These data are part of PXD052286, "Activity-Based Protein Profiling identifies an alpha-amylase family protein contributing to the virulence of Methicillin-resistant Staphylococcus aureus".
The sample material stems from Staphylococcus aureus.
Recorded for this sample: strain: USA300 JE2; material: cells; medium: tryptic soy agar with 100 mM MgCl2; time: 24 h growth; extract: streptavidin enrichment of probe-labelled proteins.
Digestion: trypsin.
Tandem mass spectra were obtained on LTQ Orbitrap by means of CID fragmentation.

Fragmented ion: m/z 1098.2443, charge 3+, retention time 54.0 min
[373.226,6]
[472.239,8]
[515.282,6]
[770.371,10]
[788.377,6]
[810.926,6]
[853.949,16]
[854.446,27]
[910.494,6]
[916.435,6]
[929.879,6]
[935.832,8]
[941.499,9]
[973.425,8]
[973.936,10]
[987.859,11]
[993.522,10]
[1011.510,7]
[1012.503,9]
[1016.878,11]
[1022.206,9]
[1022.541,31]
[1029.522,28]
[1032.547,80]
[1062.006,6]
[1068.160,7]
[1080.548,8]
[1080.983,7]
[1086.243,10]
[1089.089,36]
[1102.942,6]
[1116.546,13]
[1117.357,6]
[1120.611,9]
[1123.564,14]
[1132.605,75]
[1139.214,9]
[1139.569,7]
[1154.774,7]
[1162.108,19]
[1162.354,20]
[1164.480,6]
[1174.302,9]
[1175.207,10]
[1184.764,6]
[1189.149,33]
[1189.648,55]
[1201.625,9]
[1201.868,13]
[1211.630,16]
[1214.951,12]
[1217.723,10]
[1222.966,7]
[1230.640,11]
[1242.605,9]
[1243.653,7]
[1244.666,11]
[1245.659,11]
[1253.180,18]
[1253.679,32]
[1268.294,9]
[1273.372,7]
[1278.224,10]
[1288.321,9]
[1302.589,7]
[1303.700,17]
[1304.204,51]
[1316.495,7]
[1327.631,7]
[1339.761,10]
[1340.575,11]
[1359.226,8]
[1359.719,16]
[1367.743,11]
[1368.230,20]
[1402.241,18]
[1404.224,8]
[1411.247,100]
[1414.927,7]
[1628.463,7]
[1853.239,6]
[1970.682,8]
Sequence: DLSGVSQTQISLPFISAGENGPLHLEVNLTR
Certainty: 90%
PTMs: none
Elemental formula: C144H234N40O48
Explained intensity: 57%
Cleavages seen: 11 of 30
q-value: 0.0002
Order not shown by the fragments: D1-L2, S3-V5, P13-F14, S16-R31
Interpreted peaks: [(1411.247, "y(26)^2+"), (1032.547, "y(19)^2+"), (1132.605, "y(21)^2+"), (1189.648, "y(22)^2+ isotope"), (1089.089, "y(20)^2+"), (1189.149, "y(22)^2+"), (1253.679, "y(23)^2+ isotope"), (1022.541, "y(29)^3+ isotope"), (1029.522, "b(10)"), (854.446, "y(16)^2+ isotope"), (1253.180, "y(23)^2+"), (1402.241, "y(26)-18^2+"), (1303.700, "y(24)^2+"), (1211.630, "b(12)-18"), (1359.719, "y(25)-17^2+ isotope"), (853.949, "y(16)^2+"), (1116.546, "b(11)"), (1244.666, "y(23)-17^2+"), (1367.743, "y(25)^2+"), (770.371, "b(8)-18"), (1022.206, "y(29)^3+"), (1012.503, "b(10)-17"), (472.239, "b(5)"), (1359.226, "y(25)-17^2+"), (1011.510, "b(10)-18"), (910.494, "y(17)^2+"), (788.377, "b(8)"), (916.435, "b(9)")]